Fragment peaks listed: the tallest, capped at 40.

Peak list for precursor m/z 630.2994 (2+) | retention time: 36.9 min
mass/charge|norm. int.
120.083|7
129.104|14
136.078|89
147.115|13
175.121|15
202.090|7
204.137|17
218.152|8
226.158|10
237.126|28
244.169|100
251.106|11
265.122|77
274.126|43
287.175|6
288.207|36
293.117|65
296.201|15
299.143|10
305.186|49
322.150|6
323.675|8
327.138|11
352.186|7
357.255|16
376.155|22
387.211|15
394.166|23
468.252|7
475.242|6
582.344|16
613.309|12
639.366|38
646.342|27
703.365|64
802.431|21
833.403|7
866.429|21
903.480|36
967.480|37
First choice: YETYGPNLM[Oxidation]R
Certainty: 99%
Other possibilities: -
Mods: oxidation on M9; Chemical formula: C55H82N14O18S; Intensity explained: 56%; Bonds covered: 5 of 9; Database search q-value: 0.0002; Measured neutral mass: 1258.584 Da
Marked peaks: Imm-Y = 136.078; y1 = 175.121; a2 = 265.122; b2 = 293.117; y5 2+ = 323.675; y6 2+ = 352.186; b3-H2O = 376.155; b3 = 394.166; y8-H2O 2+ = 475.242; y5-CH4SO = 582.344; y6-CH4SO = 639.366; y5 = 646.342; y6 = 703.365; y7-CH4SO = 802.431; y7 = 866.429; y8-CH4SO = 903.480; y8 = 967.480

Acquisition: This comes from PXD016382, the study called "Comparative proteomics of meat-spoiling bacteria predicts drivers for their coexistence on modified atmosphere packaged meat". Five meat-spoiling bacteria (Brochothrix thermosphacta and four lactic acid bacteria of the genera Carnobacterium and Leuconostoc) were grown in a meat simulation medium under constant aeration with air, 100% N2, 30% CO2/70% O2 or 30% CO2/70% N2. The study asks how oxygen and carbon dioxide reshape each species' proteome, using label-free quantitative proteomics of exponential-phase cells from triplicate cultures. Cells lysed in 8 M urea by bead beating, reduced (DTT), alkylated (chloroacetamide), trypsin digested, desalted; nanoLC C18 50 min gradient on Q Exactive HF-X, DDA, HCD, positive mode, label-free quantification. Conditions of this sample: material: bacterial cells; medium: meat simulation medium; time: exponential growth phase. Proteolysis: trypsin. The mass spectrometer used was Q Exactive HF-X, with HCD as the fragmentation method.